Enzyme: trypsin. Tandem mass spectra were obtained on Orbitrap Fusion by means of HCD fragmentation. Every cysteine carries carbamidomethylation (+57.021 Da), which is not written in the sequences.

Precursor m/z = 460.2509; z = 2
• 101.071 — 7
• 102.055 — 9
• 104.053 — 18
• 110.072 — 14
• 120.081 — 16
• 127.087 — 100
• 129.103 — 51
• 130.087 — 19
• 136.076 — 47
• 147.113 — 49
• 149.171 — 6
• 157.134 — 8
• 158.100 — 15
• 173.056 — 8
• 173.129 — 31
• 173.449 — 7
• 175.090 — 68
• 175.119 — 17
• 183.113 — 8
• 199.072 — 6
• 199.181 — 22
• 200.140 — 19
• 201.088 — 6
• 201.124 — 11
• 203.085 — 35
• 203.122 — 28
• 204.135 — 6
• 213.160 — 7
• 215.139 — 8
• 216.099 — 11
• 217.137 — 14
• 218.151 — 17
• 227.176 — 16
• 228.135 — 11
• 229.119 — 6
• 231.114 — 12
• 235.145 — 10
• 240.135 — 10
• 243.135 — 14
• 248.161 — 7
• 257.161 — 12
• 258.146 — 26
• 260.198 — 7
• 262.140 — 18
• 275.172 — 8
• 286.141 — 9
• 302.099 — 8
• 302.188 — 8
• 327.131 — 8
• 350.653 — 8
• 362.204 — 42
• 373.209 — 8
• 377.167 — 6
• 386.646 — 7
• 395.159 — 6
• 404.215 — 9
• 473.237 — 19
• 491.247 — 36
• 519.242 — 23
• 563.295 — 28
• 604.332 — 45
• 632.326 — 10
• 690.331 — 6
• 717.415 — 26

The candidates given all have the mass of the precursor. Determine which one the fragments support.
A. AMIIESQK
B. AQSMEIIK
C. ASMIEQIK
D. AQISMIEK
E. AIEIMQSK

Option: A; peptide: AMIIESQK.

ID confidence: near certain
Interpreted peaks:
147.113	y1+
275.172	y2+
362.204	y3+
491.247	y4+
604.332	y5+
717.415	y6+
203.085	b2+
129.103	y1-H2O+
130.087	y1-NH3+
257.161	y2-H2O+
258.146	y2-NH3+
473.237	y4-H2O+
175.090	a2+
101.071	immonium Q
102.055	immonium E
104.053	immonium M